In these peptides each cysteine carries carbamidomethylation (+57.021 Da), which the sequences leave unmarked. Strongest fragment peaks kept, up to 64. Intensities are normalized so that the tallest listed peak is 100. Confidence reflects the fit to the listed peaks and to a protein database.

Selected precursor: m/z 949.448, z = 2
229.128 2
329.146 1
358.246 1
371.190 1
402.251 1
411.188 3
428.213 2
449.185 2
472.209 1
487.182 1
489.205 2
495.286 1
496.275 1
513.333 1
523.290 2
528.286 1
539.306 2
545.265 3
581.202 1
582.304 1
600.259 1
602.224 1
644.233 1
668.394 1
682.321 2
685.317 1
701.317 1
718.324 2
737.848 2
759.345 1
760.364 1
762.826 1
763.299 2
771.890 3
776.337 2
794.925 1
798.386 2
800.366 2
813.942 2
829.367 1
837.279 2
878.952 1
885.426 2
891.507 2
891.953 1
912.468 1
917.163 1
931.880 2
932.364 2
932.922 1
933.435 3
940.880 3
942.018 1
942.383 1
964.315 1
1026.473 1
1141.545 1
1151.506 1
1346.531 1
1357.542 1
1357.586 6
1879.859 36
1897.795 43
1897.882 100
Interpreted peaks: 402.251 = y3, 411.188 = b4-NH3, 428.213 = b4, 523.290 = b5-H2O, 539.306 = y4, 800.366 = y13++, 885.426 = y15++, 1357.586 = y11, 1897.882 = precursor
Proposed peptides:
1. QAVELGCNQTEEHNLR - 0.90
Monoisotopic mass: 1896.8748 Da | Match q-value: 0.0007 | Observed mass: 1896.881 Da | Residues the ladder does not order: A2-V3, G6-E12, N14-R16

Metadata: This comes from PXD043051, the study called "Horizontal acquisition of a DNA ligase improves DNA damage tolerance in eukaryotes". The material is from Adineta vaga. Experimental condition: material: whole animal soluble protein extract. Digestion enzyme: trypsin. The instrument in this experiment was timsTOF Pro.